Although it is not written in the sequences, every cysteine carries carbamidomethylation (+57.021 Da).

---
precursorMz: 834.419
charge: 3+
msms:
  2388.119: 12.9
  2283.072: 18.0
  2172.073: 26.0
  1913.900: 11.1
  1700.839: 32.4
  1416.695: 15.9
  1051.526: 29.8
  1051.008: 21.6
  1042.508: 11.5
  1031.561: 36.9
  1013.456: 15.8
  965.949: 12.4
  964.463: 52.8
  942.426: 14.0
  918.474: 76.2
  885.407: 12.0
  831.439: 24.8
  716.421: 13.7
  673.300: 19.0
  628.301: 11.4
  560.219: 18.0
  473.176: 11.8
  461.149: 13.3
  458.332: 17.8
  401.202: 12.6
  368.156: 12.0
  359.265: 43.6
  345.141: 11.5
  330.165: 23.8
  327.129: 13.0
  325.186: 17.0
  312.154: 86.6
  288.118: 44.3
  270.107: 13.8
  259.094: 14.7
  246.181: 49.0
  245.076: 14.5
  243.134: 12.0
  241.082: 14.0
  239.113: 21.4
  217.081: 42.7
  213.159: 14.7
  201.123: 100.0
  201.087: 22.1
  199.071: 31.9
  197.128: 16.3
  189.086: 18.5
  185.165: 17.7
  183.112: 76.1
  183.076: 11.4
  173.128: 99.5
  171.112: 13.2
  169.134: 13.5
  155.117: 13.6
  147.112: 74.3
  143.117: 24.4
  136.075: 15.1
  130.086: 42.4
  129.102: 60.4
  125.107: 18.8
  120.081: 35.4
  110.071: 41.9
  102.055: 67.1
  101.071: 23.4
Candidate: LSEAGIETHFEQQLSDEEVLVK
Est. probability: 99%
Calculated mass: 2500.2333 Da
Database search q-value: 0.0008
Observed mass: 2500.235 Da
Peak identities: y1 at 147.112 | y2 at 246.181 | y3 at 359.265 | y4 at 458.332 | y6 at 716.421 | y7 at 831.439 | y8 at 918.474 | y9 at 1031.561 | y14 at 1700.839 | y19 at 2172.073 | y21 at 2388.119 | b2 at 201.123 | b3 at 330.165 | b4 at 401.202 | y1-H2O at 129.102 | y1-NH3 at 130.086 | y16-NH3 at 1913.900 | y18-NH3²⁺ at 1042.508 | b2-H2O at 183.112 | b3-H2O at 312.154 | b18-H2O²⁺ at 1013.456 | a2 at 173.128 | int GI-CO at 143.117 | int GI at 171.112 | int EA-H2O at 183.076 | int VL-CO at 185.165 | int SE-CO at 189.086 | int SE-H2O at 199.071 | int EA at 201.087 | int VL at 213.159 | int SE at 217.081 | int TH at 239.113 | int EE-H2O at 241.082 | int IE at 243.134 | int DE at 245.076 | int EE at 259.094 | int SEA-H2O at 270.107 | int SEA at 288.118 | int SEAG at 345.141 | int ETH at 368.156 | int SDEE at 461.149 | imm. Q at 101.071 | imm. E at 102.055 | imm. H at 110.071 | imm. F at 120.081

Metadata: The protease here was trypsin. Acquisition instrument: Q Exactive. Processing: isotope clusters collapsed and converted to charge 1; other peaks left as measured.